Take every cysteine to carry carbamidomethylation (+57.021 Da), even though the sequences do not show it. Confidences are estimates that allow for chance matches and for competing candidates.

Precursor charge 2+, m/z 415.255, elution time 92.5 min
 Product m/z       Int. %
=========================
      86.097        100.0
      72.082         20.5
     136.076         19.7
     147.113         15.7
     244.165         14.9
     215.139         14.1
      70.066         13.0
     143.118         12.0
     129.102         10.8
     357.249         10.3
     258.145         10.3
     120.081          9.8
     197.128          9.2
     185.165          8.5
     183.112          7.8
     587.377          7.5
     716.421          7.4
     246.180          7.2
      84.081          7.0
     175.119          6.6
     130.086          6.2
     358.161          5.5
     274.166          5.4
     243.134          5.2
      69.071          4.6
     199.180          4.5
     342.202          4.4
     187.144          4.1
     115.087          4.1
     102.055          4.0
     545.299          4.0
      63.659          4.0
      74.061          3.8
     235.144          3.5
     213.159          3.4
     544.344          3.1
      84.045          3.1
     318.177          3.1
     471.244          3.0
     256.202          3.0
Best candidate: IEDLIVK, 0.99
Chemical formula: C38H68N8O12
Cleavages seen: 6 of 6
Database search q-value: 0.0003
Observed mass: 828.495 Da
Residues whose order the peaks leave open: none
Fragment matches: 147.113 y1; 246.180 y2; 587.377 y5; 716.421 y6; 243.134 b2; 358.161 b3; 471.244 b4; 129.102 y1-H2O; 130.086 y1-NH3; 215.139 a2; 185.165 IV-CO internal; 213.159 IV internal; 342.202 DLI internal; 72.082 imm. V; 84.045 imm. E-H2O; 84.081 imm. K-NH3; 86.097 imm. L/I; 102.055 imm. E

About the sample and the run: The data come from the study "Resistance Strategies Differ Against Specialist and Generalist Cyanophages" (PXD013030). The sample: organism: Synechococcus; treatment: cyanophage infection. Protein digestion was performed with trypsin. Instrument used: Q Exactive. Fragmentation used: HCD.